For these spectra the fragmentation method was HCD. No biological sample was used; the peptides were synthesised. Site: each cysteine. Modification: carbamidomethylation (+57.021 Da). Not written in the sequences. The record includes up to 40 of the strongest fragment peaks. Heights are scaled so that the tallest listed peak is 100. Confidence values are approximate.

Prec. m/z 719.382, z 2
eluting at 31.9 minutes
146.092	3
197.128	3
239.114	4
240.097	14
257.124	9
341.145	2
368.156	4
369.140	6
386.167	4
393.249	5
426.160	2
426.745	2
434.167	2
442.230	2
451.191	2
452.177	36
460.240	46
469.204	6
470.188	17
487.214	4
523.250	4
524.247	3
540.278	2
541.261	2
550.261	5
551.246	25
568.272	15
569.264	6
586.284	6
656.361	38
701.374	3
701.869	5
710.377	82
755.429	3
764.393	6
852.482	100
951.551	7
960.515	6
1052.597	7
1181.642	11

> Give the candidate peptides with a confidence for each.
QQETVPVPVPSEK
Confidence: 0.99

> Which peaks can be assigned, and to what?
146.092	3 [unassigned]
197.128	3 [internal-VP]
239.114	4 [b2-H2O]
240.097	14 [b2-NH3]
257.124	9 [b2]
341.145	2 [unassigned]
368.156	4 [b3-H2O]
369.140	6 [b3-NH3]
386.167	4 [b3]
393.249	5 [internal-VPVP]
426.160	2 [unassigned]
426.745	2 [y8 2+]
434.167	2 [unassigned]
442.230	2 [y4-H2O]
451.191	2 [unassigned]
452.177	36 [unassigned]
460.240	46 [y4]
469.204	6 [b4-H2O]
470.188	17 [b4-NH3]
487.214	4 [b4]
523.250	4 [unassigned]
524.247	3 [unassigned]
540.278	2 [unassigned]
541.261	2 [unassigned]
550.261	5 [unassigned]
551.246	25 [unassigned]
568.272	15 [b5-H2O]
569.264	6 [unassigned]
586.284	6 [b5]
656.361	38 [y6]
701.374	3 [unassigned]
701.869	5 [unassigned]
710.377	82 [p-H2O 2+]
755.429	3 [y7]
764.393	6 [b7-H2O]
852.482	100 [y8]
951.551	7 [y9]
960.515	6 [b9-H2O]
1052.597	7 [y10]
1181.642	11 [y11]

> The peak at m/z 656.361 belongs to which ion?
You are looking at y6 at m/z 656.361, which corresponds to the last 6 residues (PVPSEK), charge 1+.

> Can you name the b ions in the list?
b2, b3, b4 and b5.

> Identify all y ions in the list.
y4, y6, y7, y8, y9, y10 and y11.

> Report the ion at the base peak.
m/z: 852.482 | Ion: y8 | Description: the last 8 residues (PVPVPSEK), charge 1+